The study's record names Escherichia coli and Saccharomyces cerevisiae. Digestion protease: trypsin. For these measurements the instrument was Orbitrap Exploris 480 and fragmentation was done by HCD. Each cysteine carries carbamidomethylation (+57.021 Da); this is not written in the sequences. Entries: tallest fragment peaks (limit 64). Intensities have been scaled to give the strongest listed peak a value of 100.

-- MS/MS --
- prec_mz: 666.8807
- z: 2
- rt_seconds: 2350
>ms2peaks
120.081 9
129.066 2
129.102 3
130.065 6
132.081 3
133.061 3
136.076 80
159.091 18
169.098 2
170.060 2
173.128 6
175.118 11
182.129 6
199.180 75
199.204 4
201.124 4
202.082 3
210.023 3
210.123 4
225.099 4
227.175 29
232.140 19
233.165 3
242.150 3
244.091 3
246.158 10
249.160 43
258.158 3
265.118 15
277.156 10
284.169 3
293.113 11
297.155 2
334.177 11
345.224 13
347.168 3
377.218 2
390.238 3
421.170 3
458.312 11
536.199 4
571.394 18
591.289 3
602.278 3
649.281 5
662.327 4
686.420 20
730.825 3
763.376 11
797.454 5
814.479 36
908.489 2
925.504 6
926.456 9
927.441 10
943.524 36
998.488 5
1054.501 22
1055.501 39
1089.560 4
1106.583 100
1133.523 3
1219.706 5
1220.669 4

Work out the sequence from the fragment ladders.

Since the precursor at m/z 666.8807 has charge 2+, its neutral mass is 1331.747 Da.

The y ions, taken from the C-terminus, build up from water plus a proton (19.018):
y1 175.118: +156.100 = R
y2 246.158: +71.040 = A
y3 345.224: +99.066 = V
y4 458.312: +113.088 = L/I
y5 571.394: +113.082 = L/I
y6 686.420: +115.026 = D
y7 814.479: +128.059 = Q
y8 943.524: +129.045 = E
y9 1106.583: +163.059 = Y
From the final y ion to the full peptide (MH+): 226.17 = tentatively L/I + L/I

b series, N-terminal end first, starting from the mass of a proton (1.007):
b2 227.175: +226.168 = tentatively L/I + L/I
b3 390.238: +163.063 = Y

That gives [226.168]YEQDLLVAR; these steps do not settle the rest. Mass does not tell L from I, so L stands for either.

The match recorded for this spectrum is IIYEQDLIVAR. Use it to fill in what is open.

226.168 Da is II, whose residues add up to 226.168.
The whole peptide comes to 1331.745 Da, against 1331.747 measured.

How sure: 0.99
Identified fragments: 136.076 immonium Y | 175.118 y1 | 199.180 a2 | 227.175 b2 | 244.091 internal QD | 246.158 y2 | 265.118 internal YE-CO | 293.113 internal YE | 345.224 y3 | 390.238 b3 | 421.170 internal YEQ | 458.312 y4 | 536.199 internal YEQD | 571.394 y5 | 686.420 y6 | 797.454 y7-NH3 | 814.479 y7 | 925.504 y8-H2O | 943.524 y8 | 1089.560 y9-NH3 | 1106.583 y9
Another precursor seems to contribute: YIGAYTALMDGR [z=2] - 232.140 y2 | 277.156 b2 | 334.177 b3 | 347.168 y3 | 591.289 y5 | 662.327 y6 | 763.376 y7 | 1054.501 y10